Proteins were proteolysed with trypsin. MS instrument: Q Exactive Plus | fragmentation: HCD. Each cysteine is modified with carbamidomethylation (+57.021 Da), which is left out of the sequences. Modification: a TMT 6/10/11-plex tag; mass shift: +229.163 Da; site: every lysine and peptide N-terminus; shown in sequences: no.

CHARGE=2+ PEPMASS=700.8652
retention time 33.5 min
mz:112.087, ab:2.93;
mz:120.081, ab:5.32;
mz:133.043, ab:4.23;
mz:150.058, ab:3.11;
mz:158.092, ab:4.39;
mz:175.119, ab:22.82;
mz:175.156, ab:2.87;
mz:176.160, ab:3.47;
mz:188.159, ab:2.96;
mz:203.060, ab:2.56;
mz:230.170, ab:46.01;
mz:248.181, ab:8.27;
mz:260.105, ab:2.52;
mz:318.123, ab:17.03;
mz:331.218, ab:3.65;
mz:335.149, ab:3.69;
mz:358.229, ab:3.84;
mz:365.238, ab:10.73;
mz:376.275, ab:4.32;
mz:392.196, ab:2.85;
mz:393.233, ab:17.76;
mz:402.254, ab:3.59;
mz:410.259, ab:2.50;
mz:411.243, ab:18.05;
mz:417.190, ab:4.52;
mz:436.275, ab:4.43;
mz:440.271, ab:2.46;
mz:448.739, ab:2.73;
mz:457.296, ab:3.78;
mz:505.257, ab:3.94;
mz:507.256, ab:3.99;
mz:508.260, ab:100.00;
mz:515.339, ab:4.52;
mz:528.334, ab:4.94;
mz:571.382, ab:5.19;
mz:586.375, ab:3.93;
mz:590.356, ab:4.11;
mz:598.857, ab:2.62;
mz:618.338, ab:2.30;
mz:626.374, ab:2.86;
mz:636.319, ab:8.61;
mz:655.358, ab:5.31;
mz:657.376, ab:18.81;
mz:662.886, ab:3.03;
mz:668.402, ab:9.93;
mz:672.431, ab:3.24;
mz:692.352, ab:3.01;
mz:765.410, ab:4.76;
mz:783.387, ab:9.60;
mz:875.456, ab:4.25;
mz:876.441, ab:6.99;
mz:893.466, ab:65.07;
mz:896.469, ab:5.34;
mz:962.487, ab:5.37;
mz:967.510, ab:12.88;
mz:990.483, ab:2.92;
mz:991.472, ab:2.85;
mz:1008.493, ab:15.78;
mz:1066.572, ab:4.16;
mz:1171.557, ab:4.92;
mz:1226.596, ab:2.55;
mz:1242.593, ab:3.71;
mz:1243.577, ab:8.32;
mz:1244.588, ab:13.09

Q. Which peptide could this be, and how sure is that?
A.
1) YN(deam)QFLAVCR (prob. 99%)

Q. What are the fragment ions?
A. imm R-NH3 at 112.087 | imm F at 120.081 | imm C(cam) at 133.043 | y1-NH3 at 158.092 | y1 at 175.119 | whole tag at 230.170 | internal VC at 260.105 | y2-NH3 at 318.123 | y2 at 335.149 | a1 at 365.238 | b1 at 393.233 | y3-NH3 at 417.190 | y4 at 505.257 | b2 at 508.260 | y5 at 618.338 | b3 at 636.319 | prec-NH3^2 at 692.352 | y6 at 765.410 | b4 at 783.387 | y7-NH3 at 876.441 | y7 at 893.466 | b5 at 896.469 | b6 at 967.510 | y8-NH3 at 991.472 | y8 at 1008.493 | b7 at 1066.572 | b8 at 1226.596